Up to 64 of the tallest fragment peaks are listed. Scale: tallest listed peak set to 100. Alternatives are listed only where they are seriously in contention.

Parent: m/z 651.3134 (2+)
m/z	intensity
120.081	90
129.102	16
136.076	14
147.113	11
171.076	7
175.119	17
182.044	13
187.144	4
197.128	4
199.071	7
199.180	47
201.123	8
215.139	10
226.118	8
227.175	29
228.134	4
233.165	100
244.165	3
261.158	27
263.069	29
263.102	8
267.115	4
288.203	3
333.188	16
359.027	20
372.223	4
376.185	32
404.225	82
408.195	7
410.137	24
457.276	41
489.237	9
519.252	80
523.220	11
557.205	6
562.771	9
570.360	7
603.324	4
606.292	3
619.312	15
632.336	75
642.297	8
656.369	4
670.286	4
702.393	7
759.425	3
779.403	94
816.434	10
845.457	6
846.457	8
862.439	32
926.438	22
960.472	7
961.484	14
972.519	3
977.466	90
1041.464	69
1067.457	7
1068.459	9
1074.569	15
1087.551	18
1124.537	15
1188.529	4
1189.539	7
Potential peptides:
* LFDM(+15.99)FIDAGTR (almost certain, 99%)
Modifications: oxidation on M4
Elemental formula: C58H88N14O18S
Monoisotopic mass: 1300.6122 Da
Bonds covered: 9 of 10
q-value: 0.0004
Measured neutral mass: 1300.612 Da
What each peak is:
  175.119 y1
  333.188 y3
  404.225 y4
  519.252 y5
  632.336 y6
  779.403 y7
  926.438 y8
  1041.464 y9
  1188.529 y10
  261.158 b2
  376.185 b3
  523.220 b4
  670.286 b5
  862.439 y8-CH4SO
  977.466 y9-CH4SO
  1124.537 y10-CH4SO
  606.292 b5-CH4SO
  233.165 a2
  642.297 a5
  619.312 precursor-CH4SO++
  263.069 int(DM(+15.99))
  263.102 int(FD)
  408.195 int(M(+15.99)FI)
  410.137 int(FDM(+15.99))
  557.205 int(FDM(+15.99)F)
  120.081 immonium F

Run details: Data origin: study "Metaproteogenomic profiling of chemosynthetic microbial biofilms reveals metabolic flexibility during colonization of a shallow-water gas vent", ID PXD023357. Recorded for this sample: organism: microbial mat metagenome (Epsilon- and Gammaproteobacteria); material: filamentous microbial biofilm; setting: shallow-water marine gas vent, about 3 m depth; extract: total protein, Laemmli buffer and urea, in-gel trypsin digest; method: label-free nanoLC-MS/MS, C18, Q Exactive HF, data-dependent acquisition. Enzymatic digestion was performed using trypsin.